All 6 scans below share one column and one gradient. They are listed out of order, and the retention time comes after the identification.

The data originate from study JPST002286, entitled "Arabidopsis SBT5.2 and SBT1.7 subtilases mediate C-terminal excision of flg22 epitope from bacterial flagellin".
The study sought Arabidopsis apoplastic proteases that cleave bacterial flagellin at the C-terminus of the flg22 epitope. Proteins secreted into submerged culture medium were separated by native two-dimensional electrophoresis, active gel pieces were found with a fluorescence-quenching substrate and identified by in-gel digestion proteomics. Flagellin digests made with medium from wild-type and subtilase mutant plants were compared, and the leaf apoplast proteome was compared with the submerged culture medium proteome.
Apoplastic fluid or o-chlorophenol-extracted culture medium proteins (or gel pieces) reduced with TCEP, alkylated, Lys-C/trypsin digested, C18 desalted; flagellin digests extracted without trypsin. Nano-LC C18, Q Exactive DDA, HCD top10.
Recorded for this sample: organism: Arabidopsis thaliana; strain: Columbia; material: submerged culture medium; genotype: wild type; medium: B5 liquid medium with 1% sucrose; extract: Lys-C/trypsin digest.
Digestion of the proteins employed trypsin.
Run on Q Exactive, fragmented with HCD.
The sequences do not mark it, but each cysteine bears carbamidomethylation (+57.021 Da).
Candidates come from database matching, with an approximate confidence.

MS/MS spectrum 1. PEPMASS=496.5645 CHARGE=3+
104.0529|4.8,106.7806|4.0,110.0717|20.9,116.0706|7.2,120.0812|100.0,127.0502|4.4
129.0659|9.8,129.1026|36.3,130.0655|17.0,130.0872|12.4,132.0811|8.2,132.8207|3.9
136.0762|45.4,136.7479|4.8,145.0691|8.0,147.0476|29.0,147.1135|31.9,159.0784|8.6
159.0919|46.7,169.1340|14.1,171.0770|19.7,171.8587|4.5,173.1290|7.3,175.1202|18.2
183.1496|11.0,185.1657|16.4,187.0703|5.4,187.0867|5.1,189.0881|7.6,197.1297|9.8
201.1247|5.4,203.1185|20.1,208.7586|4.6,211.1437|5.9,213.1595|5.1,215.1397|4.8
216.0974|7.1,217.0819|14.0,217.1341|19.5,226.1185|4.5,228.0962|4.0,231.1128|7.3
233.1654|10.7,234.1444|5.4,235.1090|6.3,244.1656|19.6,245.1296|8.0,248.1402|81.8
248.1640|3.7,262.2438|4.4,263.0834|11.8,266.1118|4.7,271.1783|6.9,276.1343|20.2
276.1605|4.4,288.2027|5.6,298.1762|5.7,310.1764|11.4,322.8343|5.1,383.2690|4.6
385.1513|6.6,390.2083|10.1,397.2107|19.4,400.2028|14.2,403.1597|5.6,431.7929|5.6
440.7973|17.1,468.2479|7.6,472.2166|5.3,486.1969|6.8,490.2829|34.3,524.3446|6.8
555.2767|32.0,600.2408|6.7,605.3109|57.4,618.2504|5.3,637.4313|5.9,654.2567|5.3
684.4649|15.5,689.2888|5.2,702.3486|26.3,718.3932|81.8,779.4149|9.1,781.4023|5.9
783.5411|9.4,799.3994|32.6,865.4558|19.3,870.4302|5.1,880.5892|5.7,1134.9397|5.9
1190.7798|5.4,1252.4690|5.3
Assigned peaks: 120.0812 (imm F), 129.1026 (y1-18), 130.0872 (y1-17), 136.0762 (imm Y), 147.1135 (y1), 159.0919 (imm W), 189.0881 (a2), 217.0819 (b2), 310.1764 (y2), 385.1513 (b3-18), 397.2107 (y3), 400.2028 (y7^2), 403.1597 (b3), 468.2479 (y4), 486.1969 (b4-18), 555.2767 (y5), 600.2408 (b5-18), 618.2504 (b5), 689.2888 (b6), 702.3486 (y6), 799.3994 (y7), 870.4302 (y8)
Assignment: TDWTNAPFSASYK (99%)
Likely co-fragmented peptide: IPVTIIIPK/2 at m/z 497.34, with 211.1437 (b2), 244.1656 (y2), 524.3446 (b5), 637.4313 (b6), 684.4649 (y6), 880.5892 (y8)
RT (min): 47.8

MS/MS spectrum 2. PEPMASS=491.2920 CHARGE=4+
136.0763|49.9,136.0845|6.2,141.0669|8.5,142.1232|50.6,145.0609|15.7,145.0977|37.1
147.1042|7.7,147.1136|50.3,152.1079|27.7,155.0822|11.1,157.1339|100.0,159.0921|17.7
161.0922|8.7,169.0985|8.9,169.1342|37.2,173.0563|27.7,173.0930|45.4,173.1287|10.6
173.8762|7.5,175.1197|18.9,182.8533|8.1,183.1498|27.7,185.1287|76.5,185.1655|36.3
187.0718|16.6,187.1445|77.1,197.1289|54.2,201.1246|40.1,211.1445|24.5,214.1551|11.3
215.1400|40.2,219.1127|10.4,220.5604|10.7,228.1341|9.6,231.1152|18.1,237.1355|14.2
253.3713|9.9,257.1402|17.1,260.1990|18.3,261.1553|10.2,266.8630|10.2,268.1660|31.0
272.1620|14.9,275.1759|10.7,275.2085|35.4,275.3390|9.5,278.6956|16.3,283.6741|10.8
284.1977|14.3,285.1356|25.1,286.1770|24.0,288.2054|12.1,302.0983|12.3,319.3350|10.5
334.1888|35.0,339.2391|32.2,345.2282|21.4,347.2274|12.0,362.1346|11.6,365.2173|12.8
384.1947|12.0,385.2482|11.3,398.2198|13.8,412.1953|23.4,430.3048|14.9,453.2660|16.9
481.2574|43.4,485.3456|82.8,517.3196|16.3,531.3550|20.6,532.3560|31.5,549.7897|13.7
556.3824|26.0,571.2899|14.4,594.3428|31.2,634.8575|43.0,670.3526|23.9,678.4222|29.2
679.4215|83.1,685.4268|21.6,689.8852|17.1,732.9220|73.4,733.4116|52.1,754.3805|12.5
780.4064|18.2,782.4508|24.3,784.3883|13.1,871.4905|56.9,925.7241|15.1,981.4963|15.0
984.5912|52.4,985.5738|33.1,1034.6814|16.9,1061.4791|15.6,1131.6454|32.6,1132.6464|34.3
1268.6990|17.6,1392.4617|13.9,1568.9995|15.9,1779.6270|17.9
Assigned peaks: 147.1136 (y1), 187.1445 (a2), 197.1289 (b2-18), 215.1400 (b2), 268.1660 (b3-18), 272.1620 (y7^3), 275.2085 (y2), 278.6956 (y5^2), 284.1977 (int. AIV), 286.1770 (b3), 334.1888 (int. PVH), 339.2391 (int. PIK), 385.2482 (int. TAIV), 398.2198 (int. HFI), 481.2574 (int. PVHF), 485.3456 (y4), 556.3824 (y5), 594.3428 (int. PVHFI), 634.8575 (y11^2), 685.4268 (y6), 732.9220 (y13^2), 782.4508 (y14^2), 871.4905 (y8), 1131.6454 (y10), 1132.6464 (y10 13C), 1268.6990 (y11)
Assignment: LTAIVPVHFIGEEAPIKK (99%)
Likely co-fragmented peptide: DGEFTGLLK/2 at m/z 490.26, with 173.0563 (b2), 260.1990 (y2), 302.0983 (b3), 430.3048 (y4), 531.3550 (y5), 678.4222 (y6)
RT (min): 47.8

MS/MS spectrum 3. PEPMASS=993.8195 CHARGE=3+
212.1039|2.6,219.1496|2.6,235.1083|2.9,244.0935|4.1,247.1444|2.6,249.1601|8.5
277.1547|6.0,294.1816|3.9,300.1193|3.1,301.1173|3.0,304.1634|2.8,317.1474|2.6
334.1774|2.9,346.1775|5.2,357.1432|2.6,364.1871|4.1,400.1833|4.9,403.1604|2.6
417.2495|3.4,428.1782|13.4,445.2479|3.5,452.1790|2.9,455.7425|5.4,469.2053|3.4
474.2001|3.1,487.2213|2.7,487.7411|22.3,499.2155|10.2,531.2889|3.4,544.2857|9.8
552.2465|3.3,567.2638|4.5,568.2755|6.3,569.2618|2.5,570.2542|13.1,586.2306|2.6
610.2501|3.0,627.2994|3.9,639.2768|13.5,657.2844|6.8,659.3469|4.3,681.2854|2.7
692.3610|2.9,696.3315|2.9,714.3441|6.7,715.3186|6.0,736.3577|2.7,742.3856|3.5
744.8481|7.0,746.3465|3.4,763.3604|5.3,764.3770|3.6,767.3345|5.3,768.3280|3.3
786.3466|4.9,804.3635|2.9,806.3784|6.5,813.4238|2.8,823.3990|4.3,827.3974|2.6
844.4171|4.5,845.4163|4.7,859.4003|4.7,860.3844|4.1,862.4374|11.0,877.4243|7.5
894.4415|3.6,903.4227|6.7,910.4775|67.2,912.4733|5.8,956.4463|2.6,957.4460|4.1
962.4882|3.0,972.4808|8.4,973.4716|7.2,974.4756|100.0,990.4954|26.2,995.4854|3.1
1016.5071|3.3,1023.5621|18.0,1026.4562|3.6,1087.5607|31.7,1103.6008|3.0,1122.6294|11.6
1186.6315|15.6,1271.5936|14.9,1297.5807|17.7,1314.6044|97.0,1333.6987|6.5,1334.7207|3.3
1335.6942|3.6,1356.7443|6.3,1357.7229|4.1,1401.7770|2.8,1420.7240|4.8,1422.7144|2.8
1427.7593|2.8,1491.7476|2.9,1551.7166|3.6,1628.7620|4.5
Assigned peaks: 219.1496 (int. FV-28), 235.1083 (int. SF), 244.0935 (int. NE), 247.1444 (int. FV), 249.1601 (a2), 277.1547 (b2), 300.1193 (int. PSD), 301.1173 (int. GNE), 304.1634 (y2), 334.1774 (int. SFV), 346.1775 (b3-18), 364.1871 (b3), 400.1833 (int. VGNE), 417.2495 (y3), 428.1782 (int. QPSD), 445.2479 (b4-18), 455.7425 (y8-64^2), 487.7411 (y8^2), 499.2155 (int. PSDQA), 531.2889 (y4), 544.2857 (y9^2), 570.2542 (int. PSDQAA), 659.3469 (y5), 742.3856 (y6-64), 746.3465 (b7-17), 763.3604 (b7), 806.3784 (y6), 813.4238 (y7-64), 844.4171 (b8-18), 845.4163 (b8-17), 859.4003 (y7-18), 860.3844 (y7-17), 862.4374 (b8), 877.4243 (y7), 894.4415 (y16-18^2), 910.4775 (y8-64), 956.4463 (y8-18), 957.4460 (y8-17), 972.4808 (b9-18), 973.4716 (b9-17), 974.4756 (y8), 990.4954 (b9), 995.4854 (y18^2), 1023.5621 (y9-64), 1087.5607 (b10), 1122.6294 (y10-64), 1186.6315 (y10), 1271.5936 (b12-18), 1333.6987 (y11), 1420.7240 (y12), 1427.7593 (y13-64), 1491.7476 (y13), 1628.7620 (b16-18)
Assignment: YISVGNEVQPSDQAASFVLPAM(+15.99)QNIER (99%)
RT (min): 60.8

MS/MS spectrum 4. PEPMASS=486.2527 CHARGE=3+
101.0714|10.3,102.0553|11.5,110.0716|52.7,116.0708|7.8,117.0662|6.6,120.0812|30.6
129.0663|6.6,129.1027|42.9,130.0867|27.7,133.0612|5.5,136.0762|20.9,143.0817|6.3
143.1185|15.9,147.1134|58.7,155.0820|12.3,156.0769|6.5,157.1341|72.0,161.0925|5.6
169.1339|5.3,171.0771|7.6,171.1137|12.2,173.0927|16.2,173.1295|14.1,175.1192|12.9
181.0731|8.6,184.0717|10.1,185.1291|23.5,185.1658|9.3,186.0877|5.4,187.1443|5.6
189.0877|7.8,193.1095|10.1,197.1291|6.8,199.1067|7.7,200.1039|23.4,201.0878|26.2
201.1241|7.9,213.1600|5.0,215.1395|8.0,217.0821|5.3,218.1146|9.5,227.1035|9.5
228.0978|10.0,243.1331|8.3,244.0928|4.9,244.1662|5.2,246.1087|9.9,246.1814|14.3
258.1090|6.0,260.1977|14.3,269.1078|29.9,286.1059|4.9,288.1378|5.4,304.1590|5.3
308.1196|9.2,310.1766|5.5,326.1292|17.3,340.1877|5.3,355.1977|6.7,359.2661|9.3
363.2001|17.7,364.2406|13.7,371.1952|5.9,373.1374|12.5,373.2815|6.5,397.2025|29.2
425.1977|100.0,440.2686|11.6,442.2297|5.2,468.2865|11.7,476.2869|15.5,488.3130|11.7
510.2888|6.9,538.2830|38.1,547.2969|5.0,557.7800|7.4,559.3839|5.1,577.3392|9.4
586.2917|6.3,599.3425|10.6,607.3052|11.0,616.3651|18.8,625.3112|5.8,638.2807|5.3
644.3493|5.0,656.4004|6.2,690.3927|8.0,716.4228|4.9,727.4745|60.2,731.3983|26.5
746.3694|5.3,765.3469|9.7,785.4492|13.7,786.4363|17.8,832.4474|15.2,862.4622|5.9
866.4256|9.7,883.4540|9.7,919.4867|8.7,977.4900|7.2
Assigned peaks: 101.0714 (imm Q), 102.0553 (imm E), 110.0716 (imm H), 129.1027 (y1-18), 130.0867 (y1-17), 147.1134 (y1), 246.1814 (y2), 269.1078 (b2), 288.1378 (int. MGV), 304.1590 (b6-18^2), 308.1196 (b3-18), 326.1292 (b3), 359.2661 (y3), 371.1952 (int. QEL), 373.1374 (int. DQE), 397.2025 (a4), 425.1977 (b4), 488.3130 (y4), 510.2888 (a5), 538.2830 (b5), 599.3425 (y5-17), 607.3052 (b6-18), 616.3651 (y5), 625.3112 (b6), 731.3983 (y6), 832.4474 (y7), 919.4867 (y8)
Assignment: HMGVLSTDQELVK (99%)
RT (min): 33.1

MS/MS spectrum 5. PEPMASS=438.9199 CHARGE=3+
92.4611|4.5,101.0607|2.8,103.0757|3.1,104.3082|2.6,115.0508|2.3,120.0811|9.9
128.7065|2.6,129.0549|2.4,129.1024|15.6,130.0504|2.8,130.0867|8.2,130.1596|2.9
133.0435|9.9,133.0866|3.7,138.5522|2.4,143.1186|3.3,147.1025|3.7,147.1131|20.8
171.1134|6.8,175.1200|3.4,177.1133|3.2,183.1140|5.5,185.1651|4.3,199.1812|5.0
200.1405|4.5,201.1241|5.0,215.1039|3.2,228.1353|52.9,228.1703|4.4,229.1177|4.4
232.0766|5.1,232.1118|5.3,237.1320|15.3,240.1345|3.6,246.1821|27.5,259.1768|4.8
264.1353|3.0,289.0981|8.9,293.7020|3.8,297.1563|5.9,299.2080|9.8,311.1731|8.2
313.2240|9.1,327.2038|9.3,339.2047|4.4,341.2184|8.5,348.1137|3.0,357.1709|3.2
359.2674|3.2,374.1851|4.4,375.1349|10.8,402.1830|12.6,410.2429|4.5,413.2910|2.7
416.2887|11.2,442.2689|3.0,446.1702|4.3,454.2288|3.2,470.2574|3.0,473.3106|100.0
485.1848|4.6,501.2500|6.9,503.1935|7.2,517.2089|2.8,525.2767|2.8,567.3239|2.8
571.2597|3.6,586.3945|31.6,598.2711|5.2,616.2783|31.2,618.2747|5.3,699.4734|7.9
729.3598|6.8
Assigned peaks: 115.0508 (int. GG), 129.1024 (y1-18), 130.0867 (y1-17), 133.0435 (imm C(cam)), 143.1186 (a2), 147.1131 (y1), 171.1134 (b2), 201.1241 (int. DL-28), 215.1039 (int. VD), 228.1353 (int. LGG), 228.1703 (y2-18), 229.1177 (int. DL), 232.0766 (int. AC), 246.1821 (y2), 289.0981 (int. GAC), 293.7020 (y6^2), 327.2038 (int. GGLV), 341.2184 (int. LLGG), 359.2674 (y3), 374.1851 (a4), 375.1349 (int. CVD), 402.1830 (b4), 416.2887 (y4), 446.1702 (int. ACVD), 473.3106 (y5), 501.2500 (b5), 586.3945 (y6), 598.2711 (b6-18), 616.2783 (b6), 699.4734 (y7), 729.3598 (b7)
Assignment: LGACVDLLGGLVK (99%)
RT (min): 64.4

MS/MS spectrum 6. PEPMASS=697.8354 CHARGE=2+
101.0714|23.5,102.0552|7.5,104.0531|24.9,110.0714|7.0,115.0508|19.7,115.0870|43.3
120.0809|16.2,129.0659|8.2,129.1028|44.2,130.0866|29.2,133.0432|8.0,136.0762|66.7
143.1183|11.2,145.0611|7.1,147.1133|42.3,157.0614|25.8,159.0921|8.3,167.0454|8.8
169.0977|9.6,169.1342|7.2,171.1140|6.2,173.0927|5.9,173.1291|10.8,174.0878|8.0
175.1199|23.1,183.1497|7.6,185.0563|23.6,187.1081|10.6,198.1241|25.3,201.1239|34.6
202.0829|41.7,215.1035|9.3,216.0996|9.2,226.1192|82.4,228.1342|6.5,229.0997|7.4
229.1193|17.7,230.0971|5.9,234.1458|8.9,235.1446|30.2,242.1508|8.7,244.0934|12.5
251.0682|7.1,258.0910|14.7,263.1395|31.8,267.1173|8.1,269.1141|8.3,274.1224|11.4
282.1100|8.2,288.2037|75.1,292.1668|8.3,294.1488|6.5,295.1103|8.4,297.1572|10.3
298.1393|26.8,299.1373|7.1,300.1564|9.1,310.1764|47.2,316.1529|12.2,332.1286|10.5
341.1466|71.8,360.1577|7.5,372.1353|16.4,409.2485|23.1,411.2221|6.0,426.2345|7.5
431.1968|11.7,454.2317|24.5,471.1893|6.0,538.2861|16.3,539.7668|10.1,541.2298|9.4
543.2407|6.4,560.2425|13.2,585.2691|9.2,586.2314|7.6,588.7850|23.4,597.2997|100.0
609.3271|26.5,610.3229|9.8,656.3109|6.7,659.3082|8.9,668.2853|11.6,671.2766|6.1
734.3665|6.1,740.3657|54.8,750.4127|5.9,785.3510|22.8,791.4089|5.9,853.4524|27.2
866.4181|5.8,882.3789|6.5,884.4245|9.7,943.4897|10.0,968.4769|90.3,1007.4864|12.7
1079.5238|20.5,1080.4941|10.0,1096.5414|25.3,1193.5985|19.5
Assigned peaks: 101.0714 (imm Q), 102.0552 (imm E), 104.0531 (imm M), 129.1028 (y1-18), 130.0866 (y1-17), 136.0762 (imm Y), 147.1133 (y1), 174.0878 (a2), 185.0563 (b2-17), 202.0829 (b2), 282.1100 (b3-17), 292.1668 (y2-18), 299.1373 (b3), 300.1564 (int. AEV), 310.1764 (y2), 332.1286 (int. MAE), 341.1466 (int. PQD), 360.1577 (int. DIM), 409.2485 (y3), 431.1968 (int. DIMA), 454.2317 (int. PQDI), 538.2861 (y4), 539.7668 (y9-18^2), 585.2691 (int. PQDIM), 588.7850 (y10-17^2), 597.2997 (y10^2), 609.3271 (y5), 656.3109 (int. PQDIMA), 740.3657 (y6), 853.4524 (y7), 968.4769 (y8), 1079.5238 (y9-17), 1096.5414 (y9), 1193.5985 (y10)
Assignment: SNPQDIMAEVYK (99%)
RT (min): 49.2